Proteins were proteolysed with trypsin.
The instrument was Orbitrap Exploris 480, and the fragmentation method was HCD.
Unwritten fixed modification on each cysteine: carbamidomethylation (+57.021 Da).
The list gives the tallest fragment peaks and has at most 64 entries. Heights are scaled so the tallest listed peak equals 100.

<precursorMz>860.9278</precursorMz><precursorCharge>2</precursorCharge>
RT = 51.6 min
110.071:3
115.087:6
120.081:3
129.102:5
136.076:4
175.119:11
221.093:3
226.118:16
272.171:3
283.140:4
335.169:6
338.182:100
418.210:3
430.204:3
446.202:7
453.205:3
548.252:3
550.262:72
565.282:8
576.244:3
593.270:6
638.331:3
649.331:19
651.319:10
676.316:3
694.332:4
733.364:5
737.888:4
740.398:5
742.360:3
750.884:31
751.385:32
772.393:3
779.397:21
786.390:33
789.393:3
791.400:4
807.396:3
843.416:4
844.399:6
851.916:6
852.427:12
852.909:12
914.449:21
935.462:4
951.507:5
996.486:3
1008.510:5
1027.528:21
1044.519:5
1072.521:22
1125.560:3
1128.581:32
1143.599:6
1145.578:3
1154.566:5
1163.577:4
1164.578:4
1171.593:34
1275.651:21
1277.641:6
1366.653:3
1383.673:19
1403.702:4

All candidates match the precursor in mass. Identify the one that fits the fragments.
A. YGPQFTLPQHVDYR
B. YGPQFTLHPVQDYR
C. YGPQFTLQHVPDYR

Answer: C

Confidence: almost certain
Peak annotations: 338.182 y2+, 550.262 y4+, 1171.593 b10+, 786.390 y6+, 751.385 y12++ M+1, 1128.581 y9+, 750.884 y12++, 1072.521 b9+, 1027.528 y8+, 914.449 y7+, 1275.651 y10+, 779.397 y13++, 1383.673 b12+, 649.331 y5+, 226.118 int PQ, 175.119 y1+, 446.202 b4+, 851.916 precursor-H2O++, 593.270 b5+, 1143.599 a10+, 1154.566 b10-NH3+, 1403.702 y11+, 283.140 int GPQ, 935.462 b8+, 136.076 imm(Y), 789.393 b7-H2O+, 638.331 y10++, 807.396 b7+, 418.210 a4+, 576.244 b5-NH3+, 742.360 y12-NH3++, 120.081 imm(F), 676.316 b6-H2O+, 453.205 y3+, 110.071 imm(H), 1366.653 b12-NH3+, 221.093 b2+